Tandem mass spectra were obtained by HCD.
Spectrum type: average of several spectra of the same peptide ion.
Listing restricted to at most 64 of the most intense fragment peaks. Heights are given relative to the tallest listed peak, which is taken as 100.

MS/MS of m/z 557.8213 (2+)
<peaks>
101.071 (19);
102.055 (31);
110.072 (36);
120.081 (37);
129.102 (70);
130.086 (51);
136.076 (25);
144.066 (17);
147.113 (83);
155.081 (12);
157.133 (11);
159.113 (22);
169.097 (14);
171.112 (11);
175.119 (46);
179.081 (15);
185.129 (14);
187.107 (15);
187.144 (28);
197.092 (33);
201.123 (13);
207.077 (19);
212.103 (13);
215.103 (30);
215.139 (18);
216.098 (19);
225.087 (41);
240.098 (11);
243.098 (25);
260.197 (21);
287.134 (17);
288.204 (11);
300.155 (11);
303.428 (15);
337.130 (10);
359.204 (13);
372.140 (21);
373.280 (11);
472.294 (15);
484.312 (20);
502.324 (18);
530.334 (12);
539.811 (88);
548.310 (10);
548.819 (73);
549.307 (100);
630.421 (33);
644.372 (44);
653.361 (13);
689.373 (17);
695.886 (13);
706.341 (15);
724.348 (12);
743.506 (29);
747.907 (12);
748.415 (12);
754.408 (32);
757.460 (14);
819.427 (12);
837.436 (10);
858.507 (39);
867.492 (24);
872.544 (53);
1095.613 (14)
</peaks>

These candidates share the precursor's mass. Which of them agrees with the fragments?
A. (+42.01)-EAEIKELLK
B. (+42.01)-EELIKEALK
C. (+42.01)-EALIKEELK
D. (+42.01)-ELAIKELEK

The answer is A, (+42.01)-EAEIKELLK.

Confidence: 99%
Peak labels:
102.06 → E immonium
129.10 → y1-H2O
130.09 → y1-NH3
144.07 → a1
147.11 → y1
215.10 → a2
225.09 → b2-H2O
243.10 → b2
260.20 → y2
372.14 → b3
373.28 → y3
472.29 → y8(2+)
484.31 → y4-H2O
502.32 → y4
548.82 → p-H2O(2+)
549.31 → p-NH3(2+)
630.42 → y5
724.35 → b6-H2O
743.51 → y6
837.44 → b7-H2O
872.54 → y7